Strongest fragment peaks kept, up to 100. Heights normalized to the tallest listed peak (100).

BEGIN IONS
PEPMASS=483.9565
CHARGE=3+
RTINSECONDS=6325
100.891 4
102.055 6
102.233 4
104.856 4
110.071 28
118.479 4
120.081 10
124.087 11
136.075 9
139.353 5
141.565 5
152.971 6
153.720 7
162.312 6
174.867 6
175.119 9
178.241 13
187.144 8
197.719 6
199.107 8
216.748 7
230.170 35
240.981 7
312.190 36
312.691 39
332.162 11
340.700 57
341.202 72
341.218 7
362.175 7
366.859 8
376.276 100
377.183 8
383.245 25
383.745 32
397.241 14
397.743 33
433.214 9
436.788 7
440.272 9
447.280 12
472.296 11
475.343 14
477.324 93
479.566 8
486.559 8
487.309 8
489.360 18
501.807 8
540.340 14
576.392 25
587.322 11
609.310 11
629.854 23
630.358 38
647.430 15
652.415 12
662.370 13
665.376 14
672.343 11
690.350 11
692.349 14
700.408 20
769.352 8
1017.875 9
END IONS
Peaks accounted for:
m/z 376.276: y1+ +K[TMT6plex]
m/z 477.324: y2+ +T
m/z 576.392: y3+ +V
m/z 647.430: y4+ +A
m/z 362.175: b3+ +TLM[Oxidation]
m/z 433.214: b4+ +A
m/z 690.350: b7+ +LGS
m/z 672.343: b7-H2O+
m/z 187.144: a2+
m/z 332.162: int(LM[Oxidation]A)
m/z 230.170: cleaved tag
Assignment: TLM[Oxidation]ALGSLAVTK[TMT6plex], 99%
Mods: oxidation on M3 and a TMT 6/10/11-plex tag on K12
Monoisotopic mass: 1448.8475 Da
Matched intensity: 29%
Bonds covered: 7 of 11
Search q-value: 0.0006
Source protein: Transgelin (TAGLN, A0ABI8ADB1)
Protein's organism: Felis catus
Observed mass: 1448.848 Da
Residues whose order the peaks leave open: T1-M3, L5-S7

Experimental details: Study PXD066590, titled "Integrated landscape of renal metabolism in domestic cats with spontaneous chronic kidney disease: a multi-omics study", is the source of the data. The sample was taken from Felis catus. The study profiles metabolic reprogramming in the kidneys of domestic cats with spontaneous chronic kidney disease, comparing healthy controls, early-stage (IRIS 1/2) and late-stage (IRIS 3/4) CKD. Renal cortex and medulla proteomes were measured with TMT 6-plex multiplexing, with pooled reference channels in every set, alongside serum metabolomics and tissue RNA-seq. Recorded for this sample: material: kidney medulla. Digestion: trypsin. The measurements were made on Orbitrap Fusion Lumos.